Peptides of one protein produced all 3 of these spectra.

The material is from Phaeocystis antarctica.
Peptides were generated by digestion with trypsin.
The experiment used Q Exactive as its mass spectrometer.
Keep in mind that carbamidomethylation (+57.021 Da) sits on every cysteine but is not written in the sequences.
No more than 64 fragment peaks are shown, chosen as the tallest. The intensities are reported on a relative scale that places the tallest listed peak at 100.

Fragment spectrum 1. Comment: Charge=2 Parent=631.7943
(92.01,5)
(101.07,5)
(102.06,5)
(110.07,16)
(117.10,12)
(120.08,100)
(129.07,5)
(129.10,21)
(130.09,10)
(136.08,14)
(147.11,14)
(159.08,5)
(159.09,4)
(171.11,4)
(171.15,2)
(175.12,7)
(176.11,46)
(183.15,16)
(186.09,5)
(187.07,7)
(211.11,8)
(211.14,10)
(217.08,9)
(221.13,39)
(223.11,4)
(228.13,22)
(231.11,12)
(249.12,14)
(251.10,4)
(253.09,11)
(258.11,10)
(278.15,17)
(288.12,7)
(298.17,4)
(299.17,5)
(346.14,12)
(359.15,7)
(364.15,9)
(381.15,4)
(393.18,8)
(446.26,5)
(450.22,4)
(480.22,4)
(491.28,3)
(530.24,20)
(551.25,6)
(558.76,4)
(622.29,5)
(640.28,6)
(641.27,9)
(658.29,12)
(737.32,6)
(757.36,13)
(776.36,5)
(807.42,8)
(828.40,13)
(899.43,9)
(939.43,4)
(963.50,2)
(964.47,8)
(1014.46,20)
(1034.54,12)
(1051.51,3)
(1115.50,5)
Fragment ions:
147.11  y1+
278.15  y2+
393.18  y3+
530.24  y4+
658.29  y5+
757.36  y6+
828.40  y7+
899.43  y8+
450.22  y8++
1014.46  y9+
249.12  b2+
364.15  b3+
129.10  y1-H2O+
130.09  y1-NH3+
640.28  y5-H2O+
641.27  y5-NH3+
231.11  b2-H2O+
346.14  b3-H2O+
221.13  a2+
159.08  internal DA-CO
171.11  internal AV
187.07  internal DA
217.08  internal TD
228.13  internal VQ
253.09  internal HD
258.11  internal DAA
288.12  internal TDA
299.17  internal AVQ
359.15  internal TDAA
381.15  internal QHD
480.22  internal VQHD
101.07  immonium Q
110.07  immonium H
120.08  immonium F
Putative peptide: FTDAAVQHDMK [99%]

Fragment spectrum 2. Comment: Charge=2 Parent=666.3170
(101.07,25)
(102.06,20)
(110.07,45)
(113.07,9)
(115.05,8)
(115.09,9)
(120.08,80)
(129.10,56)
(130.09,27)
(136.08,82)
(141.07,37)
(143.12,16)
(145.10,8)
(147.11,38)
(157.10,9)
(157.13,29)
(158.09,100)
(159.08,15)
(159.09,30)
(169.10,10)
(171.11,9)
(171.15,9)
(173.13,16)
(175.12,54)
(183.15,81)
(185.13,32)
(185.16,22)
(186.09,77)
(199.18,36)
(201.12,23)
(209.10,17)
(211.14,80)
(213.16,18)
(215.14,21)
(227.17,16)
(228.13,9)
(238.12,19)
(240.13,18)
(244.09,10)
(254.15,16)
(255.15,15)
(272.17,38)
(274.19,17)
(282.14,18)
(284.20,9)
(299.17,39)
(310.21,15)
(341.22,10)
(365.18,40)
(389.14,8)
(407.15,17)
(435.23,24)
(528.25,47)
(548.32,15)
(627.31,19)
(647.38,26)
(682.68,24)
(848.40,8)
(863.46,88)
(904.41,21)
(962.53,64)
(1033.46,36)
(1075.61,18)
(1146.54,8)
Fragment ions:
147.11  y1+
365.18  y3+
528.25  y4+
627.31  y5+
904.41  y7+
1033.46  y8+
1146.54  y9+
186.09  b2+
299.17  b3+
129.10  y1-H2O+
130.09  y1-NH3+
282.14  b3-NH3+
158.09  a2+
389.14  internal ENY-H2O
407.15  internal ENY
102.06  immonium E
136.08  immonium Y
Putative peptide: NALENYVYSMK [99%]
Likely also present: GTPLVSEVLYPR [z=2] - b2+ 159.08, y1+ 175.12, y2+ 272.17, y3+ 435.23, y4+ 548.32, y5+ 647.38, y7+ 863.46, y8+ 962.53, y9+ 1075.61

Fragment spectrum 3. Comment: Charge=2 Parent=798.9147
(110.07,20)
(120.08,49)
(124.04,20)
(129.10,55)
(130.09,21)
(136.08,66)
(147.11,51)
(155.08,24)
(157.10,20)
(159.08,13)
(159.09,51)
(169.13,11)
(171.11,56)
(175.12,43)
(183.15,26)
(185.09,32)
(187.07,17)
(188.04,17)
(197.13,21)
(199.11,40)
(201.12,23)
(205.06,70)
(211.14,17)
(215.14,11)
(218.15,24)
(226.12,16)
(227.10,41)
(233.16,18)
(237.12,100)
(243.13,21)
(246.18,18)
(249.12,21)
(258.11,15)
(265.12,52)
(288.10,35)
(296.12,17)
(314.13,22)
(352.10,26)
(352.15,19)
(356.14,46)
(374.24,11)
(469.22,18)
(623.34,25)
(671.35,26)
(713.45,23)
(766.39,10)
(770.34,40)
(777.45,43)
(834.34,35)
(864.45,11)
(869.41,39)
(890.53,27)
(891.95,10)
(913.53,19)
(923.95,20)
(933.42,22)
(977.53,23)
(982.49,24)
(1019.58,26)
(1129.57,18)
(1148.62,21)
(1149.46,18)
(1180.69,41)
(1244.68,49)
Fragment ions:
147.11  y1+
246.18  y2+
777.45  y7+
890.53  y8+
1019.58  y9+
1148.62  y10+
623.34  y11++
265.12  b2+
352.15  b3+
129.10  y1-H2O+
130.09  y1-NH3+
713.45  y7-CH4SO+
237.12  a2+
296.12  internal SPE-H2O
314.13  internal SPE
356.14  internal PEE
469.22  internal PEEI
136.08  immonium Y
Putative peptide: TYSPEEISAM[Oxidation]ILVK [99%]

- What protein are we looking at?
  Uncharacterized protein (PANT1444_LOCUS8548, A0A7S0EII7).

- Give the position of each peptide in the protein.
  FTDAAVQHDMK (119-129), TYSPEEISAMILVK (154-167), NALENYVYSMK (580-590).

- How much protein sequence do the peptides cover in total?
  36 of its 678 residues (5%).